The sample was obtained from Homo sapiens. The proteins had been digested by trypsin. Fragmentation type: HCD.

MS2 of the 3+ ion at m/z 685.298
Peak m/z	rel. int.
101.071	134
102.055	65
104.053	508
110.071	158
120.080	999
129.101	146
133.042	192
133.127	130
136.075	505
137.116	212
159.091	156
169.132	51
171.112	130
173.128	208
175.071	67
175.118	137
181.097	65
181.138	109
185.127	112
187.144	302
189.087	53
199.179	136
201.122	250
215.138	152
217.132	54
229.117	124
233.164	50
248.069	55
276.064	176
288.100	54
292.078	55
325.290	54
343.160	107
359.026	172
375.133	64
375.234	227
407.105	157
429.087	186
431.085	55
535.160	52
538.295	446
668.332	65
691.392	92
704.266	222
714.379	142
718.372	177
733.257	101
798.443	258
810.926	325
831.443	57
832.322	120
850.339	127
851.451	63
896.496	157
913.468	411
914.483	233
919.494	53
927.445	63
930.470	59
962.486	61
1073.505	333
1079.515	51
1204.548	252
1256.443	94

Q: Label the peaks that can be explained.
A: y1 +R 175.12, y3 +SL 375.23, y4 +Y 538.30, y6 +IF 798.44, y7 +D 913.47, y8 +C[Carbamidomethyl] 1073.51, y9 +M 1204.55, b2 +SS 175.07, b8 850.34, b11 +MC[Carbamidomethyl]D 1256.44, y5-NH3 668.33, b3-H2O 288.10, b4-H2O 375.13, b5-H2O 535.16, b7-H2O 733.26, b8-H2O 832.32, int TV-CO 173.13, int TV 201.12, int DI 229.12, int SC[Carbamidomethyl] 248.07, int C[Carbamidomethyl]D 276.06, int MC[Carbamidomethyl] 292.08, int MC[Carbamidomethyl]D 407.11, int PTVMC[Carbamidomethyl]D 704.27, imm. M 104.05, imm. F 120.08, imm. C(cam) 133.04, imm. Y 136.08

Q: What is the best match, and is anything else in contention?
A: SSMSC[Carbamidomethyl]PTVMC[Carbamidomethyl]DIFYSLR (confident, 99%)